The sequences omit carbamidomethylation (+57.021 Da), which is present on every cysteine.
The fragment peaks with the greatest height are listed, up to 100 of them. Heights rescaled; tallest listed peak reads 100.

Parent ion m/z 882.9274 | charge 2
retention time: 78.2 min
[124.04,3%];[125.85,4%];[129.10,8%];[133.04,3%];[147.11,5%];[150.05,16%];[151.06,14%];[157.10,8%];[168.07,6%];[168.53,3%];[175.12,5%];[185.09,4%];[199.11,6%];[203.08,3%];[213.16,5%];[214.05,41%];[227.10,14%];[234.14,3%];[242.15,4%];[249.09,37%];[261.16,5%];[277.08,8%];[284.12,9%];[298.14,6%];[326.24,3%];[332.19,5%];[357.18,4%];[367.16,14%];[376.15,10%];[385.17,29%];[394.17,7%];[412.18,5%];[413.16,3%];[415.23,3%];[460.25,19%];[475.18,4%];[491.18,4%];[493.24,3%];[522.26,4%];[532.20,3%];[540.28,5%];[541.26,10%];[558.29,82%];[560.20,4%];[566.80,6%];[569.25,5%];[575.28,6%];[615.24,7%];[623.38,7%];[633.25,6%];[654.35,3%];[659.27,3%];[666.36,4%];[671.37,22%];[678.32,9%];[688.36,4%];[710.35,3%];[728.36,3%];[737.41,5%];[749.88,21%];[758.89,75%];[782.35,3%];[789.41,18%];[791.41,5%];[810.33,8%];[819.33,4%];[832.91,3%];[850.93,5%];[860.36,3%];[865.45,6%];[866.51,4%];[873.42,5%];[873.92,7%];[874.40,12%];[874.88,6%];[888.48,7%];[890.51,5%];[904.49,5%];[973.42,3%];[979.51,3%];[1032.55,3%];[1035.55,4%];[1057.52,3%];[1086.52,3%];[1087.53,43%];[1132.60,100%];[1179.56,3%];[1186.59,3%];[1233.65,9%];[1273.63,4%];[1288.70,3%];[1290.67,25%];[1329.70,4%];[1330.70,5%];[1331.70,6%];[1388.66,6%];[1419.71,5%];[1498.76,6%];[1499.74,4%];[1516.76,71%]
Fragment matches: 175.12: y1 +R; 460.25: y4 +GVE; 575.28: y5 +D; 688.36: y6 +L; 789.41: y7 +T; 888.48: y8 +V; 1035.55: y9 +F; 1132.60: y10 +P; 566.80: y10^2; 1233.65: y11 +T; 1290.67: y12 +G; 1419.71: y13 +E; 1516.76: y14 +P; 758.89: y14^2; 249.09: b2 +TM(ox); 475.18: b4 +PE; 532.20: b5 +G; 633.25: b6 +T; 558.29: y10-17^2; 1498.76: y14-18; 1499.74: y14-17; 749.88: y14-18^2; 185.09: b2-64; 569.25: b6-64; 615.24: b6-18; 850.93: prec-64^2; 873.92: prec-18^2; 129.10: GV-28 internal; 157.10: GV internal; 199.11: TP internal; 227.10: PE internal; 284.12: PEG internal; 385.17: PEGT internal
Leading candidate: TM(ox)PEGTPFVTLDGVER (high)
Mods: oxidation on M2
Elemental formula: C76H121N19O27S
Precursor mass error: +0.1 ppm
Share of listed intensity explained: 59%
Backbone bonds with an ion: 12 of 15
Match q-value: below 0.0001
Organism: Bacteroides intestinalis
Order not shown by the fragments: T1-M2, G13-E15

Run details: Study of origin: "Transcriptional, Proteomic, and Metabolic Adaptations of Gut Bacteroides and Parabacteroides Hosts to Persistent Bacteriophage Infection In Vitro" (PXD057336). Proteins were digested with trypsin. Setup: Orbitrap Exploris 480, HCD.